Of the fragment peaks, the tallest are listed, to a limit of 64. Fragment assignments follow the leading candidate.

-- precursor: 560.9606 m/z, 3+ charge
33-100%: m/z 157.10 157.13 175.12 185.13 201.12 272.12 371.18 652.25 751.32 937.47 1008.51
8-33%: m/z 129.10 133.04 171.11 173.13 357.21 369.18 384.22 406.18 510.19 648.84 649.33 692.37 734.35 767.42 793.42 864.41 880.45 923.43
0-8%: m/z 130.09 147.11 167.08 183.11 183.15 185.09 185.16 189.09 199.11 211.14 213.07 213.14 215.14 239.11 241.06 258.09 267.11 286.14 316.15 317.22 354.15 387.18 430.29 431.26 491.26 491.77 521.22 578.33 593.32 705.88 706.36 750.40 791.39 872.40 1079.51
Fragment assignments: 175.12 is y1 +R, 430.29 is y3 +VR, 767.42 is y6 +AHE, 384.22 is y6(2+), 491.26 is y8(2+) +VD, 648.84 is y11(2+) +TVD, 791.39 is y14(2+) +GDL, 157.10 is b2 +VG, 272.12 is b3 +D, 750.40 is y6-17, 1079.51 is y9-17, 129.10 is a2, 286.14 is int GDL, 316.15 is int TVD, 387.18 is int GDLT, 491.77 is y8(2+) isotope
Peptide matches:
  VGDLTVDVDAHEVRR (prob. 99%)
Modified residues: none
Error: +0.5 ppm
Backbone bonds with an ion: 8 of 14
Source protein: DNA-binding response regulator MtrA (mtrA, A0A4Y4B8L0)
Probably mixed in: IAGSTNFNGIK, 2+, precursor 561.30. Ions: 147.11 is y1, 185.13 is b2, 317.22 is y3, 431.26 is y4, 578.33 is y5, 692.37 is y6, 793.42 is y7, 880.45 is y8, 937.47 is y9, 1008.51 is y10

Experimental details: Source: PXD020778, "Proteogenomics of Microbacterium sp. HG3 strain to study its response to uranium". Sample source (organism): Microbacterium sp. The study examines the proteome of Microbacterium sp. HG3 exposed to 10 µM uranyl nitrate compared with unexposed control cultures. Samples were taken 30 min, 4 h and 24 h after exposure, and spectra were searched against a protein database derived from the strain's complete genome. Conditions of this sample: strain: HG3. Proteins were proteolysed with trypsin. For these measurements the instrument was Q Exactive HF.